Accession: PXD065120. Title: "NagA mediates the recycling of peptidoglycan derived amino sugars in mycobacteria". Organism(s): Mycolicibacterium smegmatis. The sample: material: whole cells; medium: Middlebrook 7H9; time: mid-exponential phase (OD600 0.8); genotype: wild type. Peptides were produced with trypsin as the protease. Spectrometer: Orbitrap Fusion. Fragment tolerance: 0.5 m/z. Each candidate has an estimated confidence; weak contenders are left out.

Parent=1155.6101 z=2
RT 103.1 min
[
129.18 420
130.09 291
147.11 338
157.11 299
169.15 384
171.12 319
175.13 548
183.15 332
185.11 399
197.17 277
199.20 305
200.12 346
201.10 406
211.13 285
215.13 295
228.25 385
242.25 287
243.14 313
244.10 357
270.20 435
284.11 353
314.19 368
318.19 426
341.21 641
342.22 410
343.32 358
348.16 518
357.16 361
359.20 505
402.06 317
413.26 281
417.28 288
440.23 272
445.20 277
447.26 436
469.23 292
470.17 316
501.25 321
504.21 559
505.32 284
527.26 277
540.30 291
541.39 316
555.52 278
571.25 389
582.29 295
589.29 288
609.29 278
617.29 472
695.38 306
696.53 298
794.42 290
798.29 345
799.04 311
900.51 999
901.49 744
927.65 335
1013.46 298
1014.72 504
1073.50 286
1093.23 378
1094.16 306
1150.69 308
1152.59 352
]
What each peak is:
y1 +K: 147.11
y3 +GN: 318.19
y4 +E: 447.26
y5 +G: 504.21
y9: 900.51
y10 +L: 1013.46
y11 +H: 1150.69
b2 +IG: 171.12
b3 +V: 270.20
b4 +A: 341.21
b5 +E: 470.17
y2-H2O: 243.14
a3: 242.25
a6: 589.29
y6 or b6: 617.29
Shortlist:
  IGVAEFVPEFAHLPSVLGEGNK: 0.99
Modifications: none
Monoisotopic mass: 2309.2056 Da
Precursor mass error: +0.0 ppm
Bonds covered: 11 of 21
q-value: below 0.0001
Organism: Mycolicibacterium smegmatis
Neutral mass: 2309.206 Da
Residues the ladder does not order: I1-G2, F6-A11, P14-L17, G20-N21